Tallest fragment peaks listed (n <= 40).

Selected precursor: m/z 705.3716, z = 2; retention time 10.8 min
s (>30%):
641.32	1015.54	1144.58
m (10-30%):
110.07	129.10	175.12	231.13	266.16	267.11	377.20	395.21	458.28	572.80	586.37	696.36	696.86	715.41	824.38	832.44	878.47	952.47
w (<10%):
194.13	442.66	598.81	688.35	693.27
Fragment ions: 175.12 y1 +R, 458.28 y4 +PSV, 586.37 y5 +K, 715.41 y6 +E, 878.47 y7 +Y, 1015.54 y8 +H, 1144.58 y9 +E, 572.80 y9^2, 641.32 y10^2 +H, 266.16 b2 +KH, 395.21 b3 +E, 824.38 b6 +HYE, 952.47 b7 +K, 377.20 b3-H2O, 696.36 prec-H2O^2, 696.86 prec-NH3^2, 267.11 internal-HE, 110.07 immonium H
Match: KHEHYEKPSVR
Conf.: 99%
Chemical formula: C62H96N20O18 | Monoisotopic mass: 1408.7211 Da | Intensity explained: 84% | Cleavages seen: 8 of 10 | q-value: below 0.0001 | Protein: Small ribosomal subunit protein bS21 (rpsU, A0A8S0W5U5) | Protein positions: 34-44 | Taxon: Acididesulfobacillus acetoxydans | Residues the ladder does not order: P8-V10

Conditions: Source organism: Acididesulfobacillus acetoxydans. Sample conditions: strain: DSM 29876; material: cells; medium: anoxic basal medium with glycerol and yeast extract; time: mid-exponential phase; treatment: nitrate as electron acceptor (20 mM nitrate). Enzyme used for proteolysis: trypsin. Spectra were acquired by HCD fragmentation; the instrument was Orbitrap Exploris 480.